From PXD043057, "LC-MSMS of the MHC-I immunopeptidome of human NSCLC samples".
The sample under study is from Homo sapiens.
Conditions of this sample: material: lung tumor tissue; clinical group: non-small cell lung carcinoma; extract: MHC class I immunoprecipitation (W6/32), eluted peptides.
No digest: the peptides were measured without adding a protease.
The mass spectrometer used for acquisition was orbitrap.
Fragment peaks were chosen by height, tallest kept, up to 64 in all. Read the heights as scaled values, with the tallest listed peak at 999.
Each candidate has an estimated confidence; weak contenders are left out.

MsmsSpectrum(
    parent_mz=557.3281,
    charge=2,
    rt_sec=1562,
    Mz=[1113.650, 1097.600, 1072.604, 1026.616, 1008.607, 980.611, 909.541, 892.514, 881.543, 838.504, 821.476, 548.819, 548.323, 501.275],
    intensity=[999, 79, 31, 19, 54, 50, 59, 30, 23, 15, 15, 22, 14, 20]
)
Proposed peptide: RRIGAVGQAVS, probable
Modified residues: none | Formula: C46H84N18O14 | Monoisotopic mass: 1112.6414 Da | Explained intensity: 90% | Bond coverage: 3 of 10 | Protein's organism: Homo sapiens
Annotation: precursor-H2O++ at 548.32, precursor-NH3++ at 548.82, b8-NH3 at 821.48, b8 at 838.50, a9 at 881.54, b9-NH3 at 892.51, b9 at 909.54, a10 at 980.61, b10 at 1008.61, precursor at 1113.65